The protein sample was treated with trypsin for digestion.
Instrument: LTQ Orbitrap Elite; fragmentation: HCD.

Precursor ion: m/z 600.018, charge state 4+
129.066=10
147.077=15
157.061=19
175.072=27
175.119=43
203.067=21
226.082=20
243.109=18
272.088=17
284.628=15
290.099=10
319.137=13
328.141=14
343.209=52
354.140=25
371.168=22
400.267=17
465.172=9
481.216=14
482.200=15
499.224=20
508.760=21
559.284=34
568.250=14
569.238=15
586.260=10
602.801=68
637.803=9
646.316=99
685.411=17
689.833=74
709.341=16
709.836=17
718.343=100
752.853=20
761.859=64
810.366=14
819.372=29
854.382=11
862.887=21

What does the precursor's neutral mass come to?
Evaluating 4 × (m/z − 1.00728) gives 2396.043 Da.

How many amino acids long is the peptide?
Its length is 22 residues.

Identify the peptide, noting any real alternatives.
QNQQSSSDSGSSSTSEDERPKR [0.99]

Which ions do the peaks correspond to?
y1+ (175.119) | y3+ (400.267) | y5+ (685.411) | y5++ (343.209) | y8++ (508.760) | y9++ (559.284) | y10++ (602.801) | y11++ (646.316) | y12++ (689.833) | y13++ (718.343) | y14++ (761.859) | y15++ (819.372) | y16++ (862.887) | b2+ (243.109) | b3+ (371.168) | b4+ (499.224) | b5+ (586.260) | y11-NH3++ (637.803) | y13-H2O++ (709.341) | y13-NH3++ (709.836) | y14-H2O++ (752.853) | y15-H2O++ (810.366) | y16-NH3++ (854.382) | b2-NH3+ (226.082) | b3-NH3+ (354.140) | b4-H2O+ (481.216) | b4-NH3+ (482.200) | b5-H2O+ (568.250) | b5-NH3+ (569.238) | internal SS-CO (147.077) | internal SS-H2O (157.061) | internal SS (175.072) | internal SD (203.067) | internal SSD-H2O (272.088) | internal SSD (290.099)

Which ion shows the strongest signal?
The identity of the m/z 718.343 peak is y13++: the last 13 residues (GSSSTSEDERPKR), charge 2+.